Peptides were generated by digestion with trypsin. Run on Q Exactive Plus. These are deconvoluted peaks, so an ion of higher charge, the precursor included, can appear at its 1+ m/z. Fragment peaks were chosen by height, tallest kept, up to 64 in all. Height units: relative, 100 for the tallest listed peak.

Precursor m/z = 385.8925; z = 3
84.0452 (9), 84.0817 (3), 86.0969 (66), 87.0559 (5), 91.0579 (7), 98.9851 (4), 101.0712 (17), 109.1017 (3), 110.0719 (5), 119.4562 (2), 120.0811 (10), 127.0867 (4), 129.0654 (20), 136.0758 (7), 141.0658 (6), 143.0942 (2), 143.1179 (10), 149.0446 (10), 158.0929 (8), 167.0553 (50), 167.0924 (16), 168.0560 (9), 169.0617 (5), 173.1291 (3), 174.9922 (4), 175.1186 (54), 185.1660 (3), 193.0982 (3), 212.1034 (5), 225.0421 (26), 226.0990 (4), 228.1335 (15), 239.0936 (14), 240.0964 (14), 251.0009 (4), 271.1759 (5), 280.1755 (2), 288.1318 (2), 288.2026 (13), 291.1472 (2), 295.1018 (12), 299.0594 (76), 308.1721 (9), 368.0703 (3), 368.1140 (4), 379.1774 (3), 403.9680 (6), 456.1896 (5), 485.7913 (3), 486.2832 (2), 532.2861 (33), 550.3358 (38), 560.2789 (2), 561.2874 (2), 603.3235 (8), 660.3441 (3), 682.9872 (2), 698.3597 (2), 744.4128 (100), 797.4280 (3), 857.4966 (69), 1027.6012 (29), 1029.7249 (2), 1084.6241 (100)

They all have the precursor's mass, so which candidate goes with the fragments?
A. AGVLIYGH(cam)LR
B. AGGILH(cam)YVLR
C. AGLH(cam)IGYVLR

Candidate B, AGGILH(cam)YVLR. Matched b and y fragment ions: 6 for A, 9 for B and 6 for C.

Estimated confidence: fairly high
Marked peaks:
imm. L/I	86.0969
a2	101.0712
imm. H	110.0719
b2	129.0654
imm. Y	136.0758
a3	158.0929
y1	175.1186
internal GGI	228.1335
y2-NH3	271.1759
internal LH(cam)-CO	280.1755
y2	288.2026
internal LH(cam)	308.1721
y7++	485.7913
y4	550.3358
y5	744.4128
y6	857.4966
y8	1027.6012
y9	1084.6241